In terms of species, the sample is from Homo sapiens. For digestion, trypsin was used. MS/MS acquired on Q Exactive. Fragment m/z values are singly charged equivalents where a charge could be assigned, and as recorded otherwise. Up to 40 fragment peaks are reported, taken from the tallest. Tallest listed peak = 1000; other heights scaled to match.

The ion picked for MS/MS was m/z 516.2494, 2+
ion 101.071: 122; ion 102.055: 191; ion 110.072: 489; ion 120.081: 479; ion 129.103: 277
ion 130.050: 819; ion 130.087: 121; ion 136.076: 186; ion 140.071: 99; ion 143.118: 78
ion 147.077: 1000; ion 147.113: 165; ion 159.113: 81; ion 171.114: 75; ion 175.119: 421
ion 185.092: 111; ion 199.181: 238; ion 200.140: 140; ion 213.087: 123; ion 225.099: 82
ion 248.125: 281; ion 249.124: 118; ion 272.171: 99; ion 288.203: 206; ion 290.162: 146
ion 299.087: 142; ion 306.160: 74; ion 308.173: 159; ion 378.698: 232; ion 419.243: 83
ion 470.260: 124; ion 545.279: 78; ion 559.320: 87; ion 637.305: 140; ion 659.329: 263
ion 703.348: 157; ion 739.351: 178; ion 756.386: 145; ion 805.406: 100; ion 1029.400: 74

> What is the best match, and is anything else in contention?
GLHSQNFTQ (95%)

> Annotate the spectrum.
101.07 is imm. Q | 110.07 is imm. H | 120.08 is imm. F | 130.05 is y1-NH3 | 143.12 is a2 | 147.08 is y1 | 171.11 is b2 | 225.10 is internal-HS | 248.13 is y2 | 249.12 is internal-FT | 290.16 is b3-H2O | 308.17 is b3 | 637.31 is b6

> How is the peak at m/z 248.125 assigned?
The ion observed at m/z 248.125 is y2. It represents the last 2 residues (TQ), charge 1+.

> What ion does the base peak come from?
m/z 147.077 is identified as y1, representing the last residue (Q), charge 1+.